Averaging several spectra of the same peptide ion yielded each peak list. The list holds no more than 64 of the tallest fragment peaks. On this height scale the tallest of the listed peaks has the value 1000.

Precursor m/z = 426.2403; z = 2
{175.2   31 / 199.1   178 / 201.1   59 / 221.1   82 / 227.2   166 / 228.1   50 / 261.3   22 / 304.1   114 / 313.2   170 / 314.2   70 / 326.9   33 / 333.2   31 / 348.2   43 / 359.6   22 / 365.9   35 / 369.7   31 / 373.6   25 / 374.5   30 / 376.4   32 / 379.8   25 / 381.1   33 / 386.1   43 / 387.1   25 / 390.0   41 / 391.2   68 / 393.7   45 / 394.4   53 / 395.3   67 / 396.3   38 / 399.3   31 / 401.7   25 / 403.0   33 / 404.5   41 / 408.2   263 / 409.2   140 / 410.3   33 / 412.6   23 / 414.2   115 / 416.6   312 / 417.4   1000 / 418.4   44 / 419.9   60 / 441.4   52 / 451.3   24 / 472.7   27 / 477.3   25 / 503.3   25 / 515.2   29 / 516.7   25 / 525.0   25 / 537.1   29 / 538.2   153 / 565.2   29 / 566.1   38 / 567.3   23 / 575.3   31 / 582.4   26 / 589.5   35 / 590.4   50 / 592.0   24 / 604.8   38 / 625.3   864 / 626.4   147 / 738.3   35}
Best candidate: ILSPHER
How sure: 99%
Modifications: none; Theoretical neutral mass: 850.4661 Da; Explained intensity: 52%; Source protein: DnaJ homolog 1, mitochondrial (mdj1, P87239); Location: 438-444; Protein's organism: Schizosaccharomyces pombe; Residues the ladder does not order: P4-H5
Assignments:
{175.2   31 y1 / 199.1   178 a2 / 201.1   59 ? / 221.1   82 ? / 227.2   166 b2 / 228.1   50 ? / 261.3   22 ? / 304.1   114 y2 / 313.2   170 y5 2+ / 314.2   70 ? / 326.9   33 ? / 333.2   31 ? / 348.2   43 ? / 359.6   22 ? / 365.9   35 ? / 369.7   31 ? / 373.6   25 ? / 374.5   30 ? / 376.4   32 ? / 379.8   25 ? / 381.1   33 ? / 386.1   43 ? / 387.1   25 ? / 390.0   41 ? / 391.2   68 ? / 393.7   45 ? / 394.4   53 ? / 395.3   67 ? / 396.3   38 ? / 399.3   31 ? / 401.7   25 ? / 403.0   33 ? / 404.5   41 ? / 408.2   263 ? / 409.2   140 ? / 410.3   33 ? / 412.6   23 ? / 414.2   115 ? / 416.6   312 ? / 417.4   1000 parent-H2O 2+ / 418.4   44 ? / 419.9   60 ? / 441.4   52 ? / 451.3   24 ? / 472.7   27 ? / 477.3   25 ? / 503.3   25 ? / 515.2   29 ? / 516.7   25 ? / 525.0   25 ? / 537.1   29 ? / 538.2   153 y4 / 565.2   29 ? / 566.1   38 ? / 567.3   23 ? / 575.3   31 ? / 582.4   26 ? / 589.5   35 ? / 590.4   50 ? / 592.0   24 ? / 604.8   38 ? / 625.3   864 y5 / 626.4   147 y5 iso1 / 738.3   35 y6}

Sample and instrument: The sample is from Schizosaccharomyces pombe. These are CID spectra. Fragment tolerance: 0.5 m/z.